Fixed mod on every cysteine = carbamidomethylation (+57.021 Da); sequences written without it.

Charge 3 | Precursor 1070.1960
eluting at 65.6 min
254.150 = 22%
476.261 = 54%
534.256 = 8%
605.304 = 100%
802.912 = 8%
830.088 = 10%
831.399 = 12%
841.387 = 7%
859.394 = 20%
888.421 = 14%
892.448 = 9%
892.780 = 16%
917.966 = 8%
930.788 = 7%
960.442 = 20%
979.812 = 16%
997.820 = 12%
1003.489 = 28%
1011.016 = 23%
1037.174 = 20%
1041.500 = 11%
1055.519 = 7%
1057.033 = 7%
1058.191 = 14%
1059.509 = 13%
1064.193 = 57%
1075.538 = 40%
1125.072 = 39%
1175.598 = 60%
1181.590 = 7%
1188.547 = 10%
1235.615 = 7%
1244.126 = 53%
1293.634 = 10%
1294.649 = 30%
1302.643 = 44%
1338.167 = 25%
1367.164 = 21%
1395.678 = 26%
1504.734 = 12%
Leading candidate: VTAFDSTHTVESVVMSFIVNRPADEPGFR
Conf.: 99%
Elemental formula: C142H218N38O45S
Monoisotopic mass: 3207.5659 Da
Precursor error: +0.1 ppm
Matched intensity: 90%
Bond coverage: 16 of 28
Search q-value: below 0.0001
Order not fixed by the main ion series: S12-V13, V14-M15, S16-R21, P22-D24, P26-R29
Annotation: 476.261 [y4] | 605.304 [y5] | 888.421 [y8] | 802.912 [y14++] | 917.966 [y16++] | 1011.016 [y18++] | 1075.538 [y19++] | 1125.072 [y20++] | 1175.598 [y21++] | 1244.126 [y22++] | 1294.649 [y23++] | 1338.167 [y24++] | 1395.678 [y25++] | 979.812 [y26+++] | 1504.734 [y27++] | 1003.489 [y27+++] | 1037.174 [y28+++] | 534.256 [b5] | 859.394 [b8] | 960.442 [b9] | 1059.509 [b10] | 1188.547 [b11] | 1302.643 [b24++] | 1367.164 [b25++] | 1235.615 [y22-NH3++] | 254.150 [b3-H2O] | 841.387 [b8-H2O] | 1041.500 [b10-H2O] | 1293.634 [b24-H2O++] | 831.399 [a8] | 1064.193 [parent-H2O+++]

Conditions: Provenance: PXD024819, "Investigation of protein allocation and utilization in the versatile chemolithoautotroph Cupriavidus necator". Organism of origin: Cupriavidus necator H16. The sample: strain: H16 (DSM 428); genome: GCA_000009285.2; material: whole cells; setting: chemostat steady state; medium: minimal medium, ammonium limitation (fructose carbon source); dilution rate: 0.25 per hour. Protein digestion was performed with trypsin. The mass spectrometer used was Q Exactive HF, with HCD as the fragmentation method.